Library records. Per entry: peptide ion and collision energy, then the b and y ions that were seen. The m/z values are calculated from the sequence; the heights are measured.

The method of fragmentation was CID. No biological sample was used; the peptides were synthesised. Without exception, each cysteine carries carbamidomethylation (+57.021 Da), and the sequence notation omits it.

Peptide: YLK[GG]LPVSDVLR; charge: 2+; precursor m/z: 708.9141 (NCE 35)
* 277.155 1 b2
* 387.271 5 y3
* 502.298 3 y4
* 515.782 5 b8++
* 519.293 35 b3
* 570.840 38 y9++
* 589.330 6 y5
* 627.382 5 y10++
* 632.377 49 b4
* 688.399 2 y6
* 785.452 100 y7
* 828.498 3 b6
* 898.536 47 y8
* 915.530 2 b7
* 1030.557 7 b8
* 1140.674 5 y9
* 1242.709 2 b10

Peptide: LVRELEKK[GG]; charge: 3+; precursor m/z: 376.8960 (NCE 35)
* 185.134 2 b3++
* 213.160 1 b2
* 458.764 6 y6++
* 498.303 3 b4
* 508.298 100 y7++
* 518.293 1 y3
* 740.430 2 b6

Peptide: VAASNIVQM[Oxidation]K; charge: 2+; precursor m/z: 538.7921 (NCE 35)
* 171.113 9 b2
* 242.150 9 b3
* 294.148 23 y2
* 329.182 5 b4
* 374.705 3 y6++
* 418.221 4 y7++
* 422.207 51 y3
* 443.225 7 b5
* 453.739 45 y8++
* 489.258 13 y9++
* 521.275 100 y4
* 556.309 23 b6
* 634.359 20 y5
* 655.377 29 b7
* 748.402 23 y6
* 783.436 17 b8
* 835.434 32 y7
* 906.471 45 y8
* 930.471 9 b9
* 977.508 4 y9

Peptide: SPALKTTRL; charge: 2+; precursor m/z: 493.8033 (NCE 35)
* 185.092 19 b2
* 256.129 55 b3
* 288.203 6 y2
* 309.700 13 y5++
* 366.242 16 y6++
* 369.213 35 b4
* 389.251 13 y3
* 401.761 84 y7++
* 428.256 61 b8++
* 450.287 45 y8++
* 490.298 6 y4
* 598.356 6 b6
* 618.393 100 y5
* 731.477 84 y6
* 802.515 26 y7

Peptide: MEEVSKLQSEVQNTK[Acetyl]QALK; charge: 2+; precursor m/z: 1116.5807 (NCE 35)
* 331.234 6 y3
* 390.133 18 b3
* 459.293 14 y4
* 489.201 17 b4
* 536.311 2 y9++
* 576.233 9 b5
* 581.276 5 b10++
* 600.833 1 y10++
* 629.398 18 y5
* 630.811 12 b11++
* 644.349 3 y11++
* 694.840 4 b12++
* 704.328 15 b6
* 708.378 2 y12++
* 730.446 25 y6
* 764.920 4 y13++
* 802.385 7 b14++
* 817.412 53 b7
* 828.968 10 y14++
* 844.489 40 y7
* 872.484 56 y15++
* 887.438 7 b15++
* 922.018 44 y16++
* 945.471 53 b8
* 951.467 4 b16++
* 972.547 60 y8
* 986.986 43 b17++
* 1032.503 26 b9
* 1051.060 9 y18++
* 1071.616 63 y9
* 1161.546 15 b10
* 1200.658 31 y10
* 1260.614 23 b11
* 1287.690 100 y11
* 1388.673 20 b12
* 1415.749 60 y12
* 1502.716 10 b13
* 1528.833 64 y13
* 1603.763 7 b14
* 1656.928 8 y14
* 1743.960 9 y15
* 1773.869 4 b15
* 1843.028 1 y16
* 1901.927 3 b16

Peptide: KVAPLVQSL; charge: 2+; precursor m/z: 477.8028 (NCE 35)
* 219.134 30 y2
* 228.171 6 b2
* 299.208 71 b3
* 304.710 2 b6++
* 347.193 41 y3
* 368.739 5 b7++
* 396.261 2 b4
* 412.255 32 b8++
* 446.261 13 y4
* 509.345 16 b5
* 559.345 1 y5
* 608.413 67 b6
* 656.398 100 y6
* 727.435 8 y7
* 736.472 51 b7
* 823.504 13 b8